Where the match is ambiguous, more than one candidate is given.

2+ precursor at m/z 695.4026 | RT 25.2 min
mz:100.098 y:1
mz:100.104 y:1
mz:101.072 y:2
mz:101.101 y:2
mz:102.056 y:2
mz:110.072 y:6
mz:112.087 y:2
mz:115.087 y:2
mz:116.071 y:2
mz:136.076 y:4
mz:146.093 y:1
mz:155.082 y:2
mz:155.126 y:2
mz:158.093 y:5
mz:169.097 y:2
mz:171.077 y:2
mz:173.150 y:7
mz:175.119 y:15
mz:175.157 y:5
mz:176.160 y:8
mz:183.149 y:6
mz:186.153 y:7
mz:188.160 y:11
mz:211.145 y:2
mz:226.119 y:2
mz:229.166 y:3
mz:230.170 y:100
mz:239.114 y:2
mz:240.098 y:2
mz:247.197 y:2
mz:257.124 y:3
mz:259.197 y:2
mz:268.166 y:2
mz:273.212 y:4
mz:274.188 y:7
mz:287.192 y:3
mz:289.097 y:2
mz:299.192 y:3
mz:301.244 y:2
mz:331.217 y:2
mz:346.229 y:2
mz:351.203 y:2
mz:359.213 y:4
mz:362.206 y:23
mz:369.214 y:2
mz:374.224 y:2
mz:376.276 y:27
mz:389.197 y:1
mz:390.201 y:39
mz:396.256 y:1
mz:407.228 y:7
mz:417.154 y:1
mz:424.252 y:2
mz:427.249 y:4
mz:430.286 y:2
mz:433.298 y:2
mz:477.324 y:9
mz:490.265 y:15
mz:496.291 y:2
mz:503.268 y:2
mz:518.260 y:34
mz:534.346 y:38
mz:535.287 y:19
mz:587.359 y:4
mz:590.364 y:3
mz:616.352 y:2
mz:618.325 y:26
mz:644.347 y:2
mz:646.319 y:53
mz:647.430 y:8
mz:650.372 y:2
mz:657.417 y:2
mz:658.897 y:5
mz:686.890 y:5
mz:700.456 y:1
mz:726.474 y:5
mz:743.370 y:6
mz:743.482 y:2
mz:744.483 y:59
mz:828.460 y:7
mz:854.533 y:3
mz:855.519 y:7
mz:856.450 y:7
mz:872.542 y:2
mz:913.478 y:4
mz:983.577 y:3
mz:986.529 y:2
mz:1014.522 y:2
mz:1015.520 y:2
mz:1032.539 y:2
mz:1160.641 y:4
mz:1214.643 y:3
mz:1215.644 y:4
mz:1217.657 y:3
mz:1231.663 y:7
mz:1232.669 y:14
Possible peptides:
- (tmt)-C(cam)QQPIGTK(tmt) - secure
Modifications: a TMT 6/10/11-plex tag on the N-terminus, carbamidomethylation on C1 and a TMT 6/10/11-plex tag on K8
Formula: C54[13C]8H106N14[15N]2O17S
Calculated monoisotopic mass: 1388.7852 Da
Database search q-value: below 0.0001
Protein: Four and a half LIM domains protein 2 (Fhl2, O70433)
Protein's organism: Mus musculus
Peak assignments:
mz,ion
101.072,immonium Q
183.149,internal PI-CO
211.145,internal PI
226.119,internal QP
230.170,intact tag
257.124,internal QQ
268.166,internal PIG
362.206,a1
369.214,internal PIGT
376.276,y1
390.201,b1
477.324,y2
490.265,a2
518.260,b2
534.346,y3
618.325,a3
646.319,b3
647.430,y4
686.890,p-NH3++
726.474,y5-H2O
743.370,b4
744.483,y5
828.460,a5
854.533,y6-H2O
855.519,y6-NH3
856.450,b5
872.542,y6
913.478,b6
983.577,y7-NH3
986.529,a7
1014.522,b7
1015.520,b7 isotope

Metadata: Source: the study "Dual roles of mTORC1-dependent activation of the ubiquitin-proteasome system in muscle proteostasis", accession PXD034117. Taxonomy: Mus musculus. Experimental condition: material: skeletal muscle. The proteins underwent trypsin digestion. The peptides were measured on Q Exactive HF.